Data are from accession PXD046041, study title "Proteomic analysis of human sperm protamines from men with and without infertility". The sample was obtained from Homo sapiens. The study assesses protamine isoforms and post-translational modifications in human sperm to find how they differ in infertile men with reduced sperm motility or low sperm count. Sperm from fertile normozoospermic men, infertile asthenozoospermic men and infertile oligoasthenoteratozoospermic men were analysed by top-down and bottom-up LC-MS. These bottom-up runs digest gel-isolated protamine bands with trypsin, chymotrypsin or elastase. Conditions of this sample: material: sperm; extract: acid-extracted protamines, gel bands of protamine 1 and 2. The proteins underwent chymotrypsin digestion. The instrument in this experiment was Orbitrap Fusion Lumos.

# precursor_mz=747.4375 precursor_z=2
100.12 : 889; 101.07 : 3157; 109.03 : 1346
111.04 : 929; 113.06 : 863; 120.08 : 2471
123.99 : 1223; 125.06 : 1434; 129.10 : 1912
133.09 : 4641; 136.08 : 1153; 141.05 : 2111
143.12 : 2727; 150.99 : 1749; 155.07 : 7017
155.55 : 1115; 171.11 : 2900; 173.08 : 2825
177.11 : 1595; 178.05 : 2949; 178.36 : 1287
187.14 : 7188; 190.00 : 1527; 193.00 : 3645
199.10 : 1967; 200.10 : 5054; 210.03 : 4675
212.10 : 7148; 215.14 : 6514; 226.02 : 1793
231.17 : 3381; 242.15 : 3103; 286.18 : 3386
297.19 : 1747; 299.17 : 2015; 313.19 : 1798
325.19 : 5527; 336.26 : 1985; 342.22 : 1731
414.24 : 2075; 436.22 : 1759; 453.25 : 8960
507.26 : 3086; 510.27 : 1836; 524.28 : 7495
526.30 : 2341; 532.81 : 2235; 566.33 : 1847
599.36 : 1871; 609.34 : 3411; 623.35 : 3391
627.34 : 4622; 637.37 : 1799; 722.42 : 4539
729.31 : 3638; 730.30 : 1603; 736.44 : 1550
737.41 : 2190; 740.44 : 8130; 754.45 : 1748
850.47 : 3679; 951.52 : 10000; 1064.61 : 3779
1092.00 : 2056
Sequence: TIAQGGVLPNIQAVL
Estimated probability: 99%
PTMs: none
Calculated mass: 1492.8613 Da
Mass error: -0.6 ppm
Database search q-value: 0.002
Termini: one end was not made by the enzyme
Order taken from the database: T1-I2, G5-V7, P9-N10, Q12-A13, V14-L15
Peaks accounted for:
951.52	b10
453.25	b5-H2O
740.44	b8
524.28	internal PNIQA
187.14	a2
215.14	b2
325.19	internal LPN
627.34	b7
722.42	b8-H2O
1064.61	b11
609.34	b7-H2O
623.35	internal PNIQAV
286.18	b3
231.17	y2
101.07	immonium Q
414.24	b4
299.17	internal QAV
599.36	a7
313.19	internal IAQ
754.45	y7